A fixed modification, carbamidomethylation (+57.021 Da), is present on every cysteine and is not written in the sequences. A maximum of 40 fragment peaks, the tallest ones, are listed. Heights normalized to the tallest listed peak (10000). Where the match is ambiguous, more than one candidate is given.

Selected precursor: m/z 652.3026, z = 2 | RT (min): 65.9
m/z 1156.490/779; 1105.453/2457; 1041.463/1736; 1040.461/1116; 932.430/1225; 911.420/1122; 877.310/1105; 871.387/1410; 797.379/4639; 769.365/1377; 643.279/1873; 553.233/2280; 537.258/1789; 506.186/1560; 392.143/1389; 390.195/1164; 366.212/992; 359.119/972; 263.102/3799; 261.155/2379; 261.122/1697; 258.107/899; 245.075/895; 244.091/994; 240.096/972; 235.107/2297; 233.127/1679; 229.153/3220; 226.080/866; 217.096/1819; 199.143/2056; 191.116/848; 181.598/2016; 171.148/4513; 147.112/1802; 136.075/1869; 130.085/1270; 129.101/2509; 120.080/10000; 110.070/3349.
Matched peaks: {"229.153": "y(2)+", "366.212": "y(3)+", "871.387": "y(7)+", "1105.453": "y(9)+", "553.233": "y(9)++", "199.143": "b(2)+", "1041.463": "y(9)-CH4SO+", "171.148": "a(2)+", "359.119": "DEN internal", "506.186": "DENF internal", "110.070": "imm. H", "120.080": "imm. F"}
Possible identities:
1. VVSM(+15.99)DENFHPL (confidence 0.65)

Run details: Material from Homo sapiens was analysed. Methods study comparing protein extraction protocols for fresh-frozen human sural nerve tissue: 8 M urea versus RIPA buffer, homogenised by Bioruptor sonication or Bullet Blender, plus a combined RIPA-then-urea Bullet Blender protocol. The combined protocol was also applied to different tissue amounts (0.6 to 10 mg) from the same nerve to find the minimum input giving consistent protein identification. Conditions of this sample: material: sural nerve tissue, fresh frozen; extract: RIPA buffer then 8 M urea, Bullet Blender; dose: 4700 µg tissue. The digest was prepared with trypsin. Tandem mass spectra were obtained on Orbitrap Eclipse by means of HCD fragmentation.